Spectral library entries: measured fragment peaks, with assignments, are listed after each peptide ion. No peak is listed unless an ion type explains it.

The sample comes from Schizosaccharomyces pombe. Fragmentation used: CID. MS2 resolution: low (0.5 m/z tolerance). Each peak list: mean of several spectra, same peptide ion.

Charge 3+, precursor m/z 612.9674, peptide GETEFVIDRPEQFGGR
395.8  15 (y(7)++)
399.2  7 (b(4)-H2O)
473.9  34 (y(8)++)
515.3  13 (b(9)-H2O++)
524.4  23 (b(9)++)
531.4  49 (y(9)++)
551.2  22 (y(14)+++)
564.3  14 (y(5) or b(5))
588.0  100 (y(10)++)
637.5  80 (y(11)++ or b(11)++)
645.3  14 (b(6)-H2O)
663.3  12 (b(6))
711.1  93 (y(12)++)
758.4  8 (b(7)-H2O)
790.4  30 (y(7))
791.4  9 (y(7) M+1)
826.1  70 (y(14)++)
1047.6  7 (b(9))
Confidence in the match: 99%

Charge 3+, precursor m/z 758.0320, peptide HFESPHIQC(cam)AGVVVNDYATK
285.2  21 (b(2))
368.2  23 (b(6)++)
482.3  23 (y(4))
488.9  31 (b(8)++)
558.9  22 (y(15)+++)
568.9  27 (y(11)++ or b(9)++)
604.4  33 (b(10)++)
633.0  65 (b(11)++)
682.6  100 (b(12)++)
711.3  35 (y(6))
732.1  83 (b(13)++)
735.3  34 (b(6))
810.4  61 (y(7))
811.4  21 (y(7) M+1)
848.4  24 (b(7))
886.7  21 (y(16)++)
896.1  29 (b(16)++)
909.5  87 (y(8))
910.4  33 (y(8) M+1)
985.4  30 (y(18)-H2O++)
994.7  36 (y(18)++)
1065.5  49 (y(10))
1066.5  24 (y(10) M+1)
1068.2  60 (y(19)++)
1136.6  25 (y(11))
1296.6  20 (y(12))
Confidence in the match: 99%